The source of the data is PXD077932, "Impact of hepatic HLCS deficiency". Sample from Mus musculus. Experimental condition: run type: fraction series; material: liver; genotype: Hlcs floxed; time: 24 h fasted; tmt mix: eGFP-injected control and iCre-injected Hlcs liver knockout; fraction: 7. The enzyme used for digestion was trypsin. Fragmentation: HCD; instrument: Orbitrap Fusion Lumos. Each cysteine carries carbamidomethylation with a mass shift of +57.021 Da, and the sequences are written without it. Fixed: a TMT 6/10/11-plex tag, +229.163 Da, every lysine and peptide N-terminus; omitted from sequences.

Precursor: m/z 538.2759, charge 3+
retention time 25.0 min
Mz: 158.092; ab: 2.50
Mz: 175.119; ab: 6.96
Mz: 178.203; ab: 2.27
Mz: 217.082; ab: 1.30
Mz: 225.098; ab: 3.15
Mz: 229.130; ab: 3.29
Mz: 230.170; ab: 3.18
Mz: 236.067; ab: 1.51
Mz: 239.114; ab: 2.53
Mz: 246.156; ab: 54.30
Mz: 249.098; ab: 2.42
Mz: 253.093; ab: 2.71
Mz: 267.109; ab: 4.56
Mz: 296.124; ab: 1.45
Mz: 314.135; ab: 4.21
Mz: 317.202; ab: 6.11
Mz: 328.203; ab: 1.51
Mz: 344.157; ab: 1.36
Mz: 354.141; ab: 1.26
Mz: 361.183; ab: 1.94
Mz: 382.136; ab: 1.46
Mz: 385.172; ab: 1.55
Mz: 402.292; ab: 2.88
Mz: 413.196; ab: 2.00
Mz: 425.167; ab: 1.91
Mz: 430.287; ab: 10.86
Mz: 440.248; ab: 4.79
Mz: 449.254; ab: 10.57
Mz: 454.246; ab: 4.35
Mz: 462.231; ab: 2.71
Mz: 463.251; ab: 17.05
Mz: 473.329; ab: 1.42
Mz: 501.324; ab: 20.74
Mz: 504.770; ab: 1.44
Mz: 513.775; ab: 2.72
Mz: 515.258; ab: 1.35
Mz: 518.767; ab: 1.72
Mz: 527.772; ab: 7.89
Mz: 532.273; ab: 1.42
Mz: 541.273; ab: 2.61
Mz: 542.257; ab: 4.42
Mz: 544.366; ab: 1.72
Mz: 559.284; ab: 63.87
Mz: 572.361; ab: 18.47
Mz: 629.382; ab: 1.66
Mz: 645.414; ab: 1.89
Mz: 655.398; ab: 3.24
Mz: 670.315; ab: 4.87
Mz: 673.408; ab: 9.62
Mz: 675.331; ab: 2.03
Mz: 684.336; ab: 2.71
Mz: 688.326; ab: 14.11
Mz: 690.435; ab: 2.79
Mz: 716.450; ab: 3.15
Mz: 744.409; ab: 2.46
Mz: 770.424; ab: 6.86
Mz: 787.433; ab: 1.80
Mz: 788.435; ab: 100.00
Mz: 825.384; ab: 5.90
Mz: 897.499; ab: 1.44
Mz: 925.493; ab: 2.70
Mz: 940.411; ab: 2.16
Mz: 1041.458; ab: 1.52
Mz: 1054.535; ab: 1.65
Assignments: 788.435 b6, 559.284 y5, 246.156 y2, 501.324 b3, 572.361 b4, 463.251 b7^2, 688.326 y6, 430.287 b2, 673.408 b5, 527.772 b8^2, 175.119 y1, 770.424 b6-H2O, 317.202 b1, 825.384 y7, 670.315 y6-H2O, 267.109 HE internal, 542.257 y5-NH3, 454.246 b7-H2O^2, 314.135 PTD internal, 229.130 y2-NH3, 655.398 b5-H2O, 230.170 intact tag, 225.098 DH-CO internal, 402.292 a2, 462.231 y4, 253.093 DH internal, 684.336 b11^2, 925.493 b7, 541.273 y5-H2O, 239.114 HE-CO internal, 158.092 y1-NH3, 249.098 HE-H2O internal, 940.411 y8, 675.331 b11-H2O^2, 413.196 y7^2, 361.183 y3, 645.414 a5, 544.366 a4, 518.767 b8-H2O^2, 1054.535 b8, 385.172 PTDA internal, 1041.458 y9, 382.136 DHE internal, 296.124 PTD-H2O internal, 897.499 a7, 532.273 parent-H2O^3, 473.329 a3, 344.157 y3-NH3, 217.082 TD internal, 354.141 TDH internal
Proposed peptides:
#1 SIAATDHEPTDAR: 0.99
Bond coverage: 12 of 12 | Protein: Glutamyl aminopeptidase (Enpep, P16406) | Protein positions: 208-220 | Observed mass: 1611.806 Da